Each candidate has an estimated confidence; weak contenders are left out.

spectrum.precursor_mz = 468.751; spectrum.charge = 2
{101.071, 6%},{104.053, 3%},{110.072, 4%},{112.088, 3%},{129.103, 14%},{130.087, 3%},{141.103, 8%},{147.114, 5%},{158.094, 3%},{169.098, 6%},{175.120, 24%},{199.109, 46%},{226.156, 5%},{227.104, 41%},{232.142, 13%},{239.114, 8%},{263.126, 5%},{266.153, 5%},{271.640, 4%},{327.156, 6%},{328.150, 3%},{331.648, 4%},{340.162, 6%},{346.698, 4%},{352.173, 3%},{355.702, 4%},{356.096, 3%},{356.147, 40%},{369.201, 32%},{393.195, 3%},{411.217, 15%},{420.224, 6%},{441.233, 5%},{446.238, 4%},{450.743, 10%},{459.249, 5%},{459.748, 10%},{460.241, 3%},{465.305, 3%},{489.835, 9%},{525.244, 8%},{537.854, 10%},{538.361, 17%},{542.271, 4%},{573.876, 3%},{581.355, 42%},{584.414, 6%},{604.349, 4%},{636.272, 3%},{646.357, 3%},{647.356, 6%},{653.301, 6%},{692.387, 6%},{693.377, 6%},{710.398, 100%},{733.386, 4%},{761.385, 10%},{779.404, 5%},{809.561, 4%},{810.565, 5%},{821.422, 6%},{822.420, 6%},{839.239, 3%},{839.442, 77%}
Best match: PEEIVHGR [99%]
Modified residues: none | Molecular formula: C40H65N13O13 | Calculated mass: 935.4825 Da | Share of listed intensity explained: 67% | Backbone bonds with an ion: 6 of 7 | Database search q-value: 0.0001 | Measured neutral mass: 935.487 Da
Assignments: 110.072 -> imm H; 112.088 -> imm R-NH3; 158.094 -> y1-NH3; 175.120 -> y1; 199.109 -> a2; 227.104 -> b2; 232.142 -> y2; 328.150 -> a3; 346.698 -> y6-H2O(2+); 352.173 -> y3-NH3; 355.702 -> y6(2+); 356.147 -> b3; 369.201 -> y3; 411.217 -> y7-H2O(2+); 420.224 -> y7(2+); 459.748 -> precursor-H2O(2+); 460.241 -> precursor-NH3(2+); 581.355 -> y5; 692.387 -> y6-H2O; 693.377 -> y6-NH3; 710.398 -> y6; 822.420 -> y7-NH3; 839.442 -> y7
Probably mixed in: THTANQAAPPAPKPIVKK, 4+, precursor 468.02. Ions: 147.114 -> y1; 239.114 -> b2; 340.162 -> b3; 525.244 -> b5; 584.414 -> y5; 653.301 -> b6; 809.561 -> y7

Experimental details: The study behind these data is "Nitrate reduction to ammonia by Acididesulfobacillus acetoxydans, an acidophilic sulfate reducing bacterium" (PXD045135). The sample analysed here came from Acididesulfobacillus acetoxydans. The sample: strain: DSM 29876; material: cells; medium: anoxic basal medium with glycerol and yeast extract; time: mid-exponential phase; treatment: sulfate as electron acceptor (20 mM sulfate). Digested with trypsin. Instrument used: Orbitrap Exploris 480. Fragmentation used: HCD.